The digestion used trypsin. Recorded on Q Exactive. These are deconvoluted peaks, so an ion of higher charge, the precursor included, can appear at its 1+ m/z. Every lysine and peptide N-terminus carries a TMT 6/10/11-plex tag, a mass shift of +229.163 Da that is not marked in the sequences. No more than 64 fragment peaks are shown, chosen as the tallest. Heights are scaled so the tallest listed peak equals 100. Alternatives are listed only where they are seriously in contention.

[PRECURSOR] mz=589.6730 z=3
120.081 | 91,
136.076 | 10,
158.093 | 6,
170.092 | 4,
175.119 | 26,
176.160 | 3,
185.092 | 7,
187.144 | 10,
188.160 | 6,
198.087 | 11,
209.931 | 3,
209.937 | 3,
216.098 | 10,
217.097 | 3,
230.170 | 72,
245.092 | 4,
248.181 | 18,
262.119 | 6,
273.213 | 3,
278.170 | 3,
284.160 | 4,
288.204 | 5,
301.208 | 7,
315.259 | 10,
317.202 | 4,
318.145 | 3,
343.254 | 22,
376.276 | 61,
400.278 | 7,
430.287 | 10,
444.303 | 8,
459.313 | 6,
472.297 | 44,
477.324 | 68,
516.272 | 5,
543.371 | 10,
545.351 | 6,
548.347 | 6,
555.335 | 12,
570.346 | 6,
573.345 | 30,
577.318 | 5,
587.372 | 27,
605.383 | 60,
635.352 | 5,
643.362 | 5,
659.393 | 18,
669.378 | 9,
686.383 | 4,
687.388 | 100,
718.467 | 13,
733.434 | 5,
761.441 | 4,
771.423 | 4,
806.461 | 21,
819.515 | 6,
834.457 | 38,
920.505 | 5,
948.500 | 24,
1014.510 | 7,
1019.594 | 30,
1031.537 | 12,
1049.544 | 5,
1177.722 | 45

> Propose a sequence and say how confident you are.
{"LETNFNTLQTK": "near certain, 99%"}

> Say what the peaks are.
{"687.388": "b4", "120.081": "imm(F)", "230.170": "cleaved tag", "477.324": "y2", "376.276": "y1", "605.383": "y3", "472.297": "b2", "834.457": "b5", "573.345": "b3", "587.372": "y3-H2O", "948.500": "b6", "343.254": "b1", "806.461": "a5", "659.393": "a4", "718.467": "y4", "1031.537": "b7-H2O", "555.335": "b3-H2O", "198.087": "internal TN-H2O", "216.098": "internal TN", "315.259": "a1", "669.378": "b4-H2O", "444.303": "a2", "262.119": "internal NF", "459.313": "y2-H2O", "545.351": "a3", "819.515": "y5", "1049.544": "b7", "920.505": "a6"}

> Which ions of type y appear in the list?
y1, y2, y3, y4 and y5.

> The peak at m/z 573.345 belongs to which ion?
At m/z 573.345: b3, corresponding to the first 3 residues (LET), charge 1+.

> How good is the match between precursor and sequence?
The calculated m/z equals 589.6733; accordingly, the error equals -0.5 ppm.